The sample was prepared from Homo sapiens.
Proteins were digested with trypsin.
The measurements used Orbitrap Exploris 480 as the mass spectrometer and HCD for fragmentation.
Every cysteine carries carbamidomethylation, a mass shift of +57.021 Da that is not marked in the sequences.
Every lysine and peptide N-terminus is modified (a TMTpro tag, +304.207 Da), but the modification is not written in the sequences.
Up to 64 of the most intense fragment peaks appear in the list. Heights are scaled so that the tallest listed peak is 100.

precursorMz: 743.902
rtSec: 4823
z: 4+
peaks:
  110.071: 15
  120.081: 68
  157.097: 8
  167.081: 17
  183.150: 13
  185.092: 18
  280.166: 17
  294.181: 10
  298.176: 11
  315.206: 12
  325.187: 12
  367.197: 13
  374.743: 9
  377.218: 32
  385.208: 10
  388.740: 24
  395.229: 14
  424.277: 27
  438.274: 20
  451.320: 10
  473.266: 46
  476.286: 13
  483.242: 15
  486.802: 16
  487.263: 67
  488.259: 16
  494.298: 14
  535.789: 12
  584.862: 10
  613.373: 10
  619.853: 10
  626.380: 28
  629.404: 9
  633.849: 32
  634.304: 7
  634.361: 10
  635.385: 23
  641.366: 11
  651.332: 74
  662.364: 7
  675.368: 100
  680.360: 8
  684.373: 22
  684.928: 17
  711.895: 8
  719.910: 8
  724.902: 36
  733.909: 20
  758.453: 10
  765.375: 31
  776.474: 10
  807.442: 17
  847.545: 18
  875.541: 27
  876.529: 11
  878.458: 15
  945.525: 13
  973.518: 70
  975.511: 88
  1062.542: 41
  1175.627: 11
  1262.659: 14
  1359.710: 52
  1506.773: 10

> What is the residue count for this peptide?
The peptide has 24 residues.

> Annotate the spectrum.
imm H (110.07); imm F (120.08); internal-PS-CO (157.10); internal-PS-H2O (167.08); internal-PS (185.09); internal-PVT-H2O (280.17); internal-VPP (294.18); internal-PVT (298.18); b3-H3PO4++ (315.21); internal-PLN (325.19); internal-PSLS (385.21); b4-H3PO4++ (388.74); internal-PPVT (395.23); b5-H3PO4++ (438.27); y4 (483.24); b6-H3PO4++ (486.80); b5++ (487.26); y9++ (488.26); internal-PPVTV (494.30); b6++ (535.79); b8-H3PO4++ (584.86); b3-H3PO4 (629.40); b8++ (633.85); y6-NH3 (634.30); b9-H3PO4++ (635.39); internal-PPVTVF (641.37); y6 (651.33); b9-H2O++ (675.37); y13++ (680.36); b9++ (684.37); b10-H2O++ (724.90); b10++ (733.91); b11-H3PO4++ (758.45); y7 (765.38); b4-H3PO4 (776.47); b11++ (807.44); b5-H3PO4 (875.54); y8 (878.46); a5 (945.53); b5 (973.52); y9 (975.51); y10 (1062.54); y11 (1175.63); y12 (1262.66); y13 (1359.71); y14 (1506.77)

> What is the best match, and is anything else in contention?
RVS(ph)FVPPVTVFPSLSPLNPAHNGR (firm)

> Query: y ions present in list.
y4, y6, y7, y8, y9, y10, y11, y12, y13 and y14.

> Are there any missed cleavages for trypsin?
Count: 1. Location: after R1.